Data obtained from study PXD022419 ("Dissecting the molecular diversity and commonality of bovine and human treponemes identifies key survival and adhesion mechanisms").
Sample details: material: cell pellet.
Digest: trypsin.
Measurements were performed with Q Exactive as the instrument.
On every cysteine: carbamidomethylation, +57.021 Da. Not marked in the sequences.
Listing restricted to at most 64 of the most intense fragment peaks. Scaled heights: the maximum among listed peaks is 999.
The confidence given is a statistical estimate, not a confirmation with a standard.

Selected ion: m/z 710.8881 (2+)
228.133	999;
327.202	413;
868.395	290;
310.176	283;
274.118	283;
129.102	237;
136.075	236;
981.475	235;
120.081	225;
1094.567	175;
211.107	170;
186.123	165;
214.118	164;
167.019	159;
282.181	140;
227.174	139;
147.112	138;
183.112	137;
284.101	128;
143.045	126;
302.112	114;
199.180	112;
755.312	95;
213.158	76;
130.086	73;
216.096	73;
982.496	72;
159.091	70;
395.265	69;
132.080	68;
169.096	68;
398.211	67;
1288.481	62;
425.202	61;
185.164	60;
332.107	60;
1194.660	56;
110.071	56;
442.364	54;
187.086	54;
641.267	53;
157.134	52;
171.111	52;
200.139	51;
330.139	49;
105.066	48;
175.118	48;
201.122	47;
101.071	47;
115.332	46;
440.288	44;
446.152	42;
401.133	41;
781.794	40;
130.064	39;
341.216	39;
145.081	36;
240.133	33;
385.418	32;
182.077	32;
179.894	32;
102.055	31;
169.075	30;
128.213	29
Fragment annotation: 147.112 y1, 310.176 y2, 425.202 y3, 641.267 y5, 755.312 y6, 868.395 y7, 981.475 y8, 1094.567 y9, 228.133 b2, 327.202 b3, 440.288 b4, 129.102 y1-18, 130.086 y1-17, 211.107 b2-17, 200.139 a2, 185.164 int. VL-28, 186.123 int. NV-28, 199.180 int. LL-28, 213.158 int. VL, 214.118 int. NV, 227.174 int. LL, 332.107 int. SED, 341.216 int. LLN, 446.152 int. NSED, 102.055 Imm-E, 136.075 Imm-Y
Match: INVLLLNSEDYK (confident, 99%)
Modified residues: none
Formula: C64H105N15O21
Precursor error: +0.5 ppm
Explained intensity: 61%
Backbone bonds with an ion: 9 of 11
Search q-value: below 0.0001
From protein: Phosphoenolpyruvate synthase (HMPREF9195_01206, A0AA87NR05)
Position in protein: 656-667
Order not fixed by the main ion series: I1-N2, S8-E9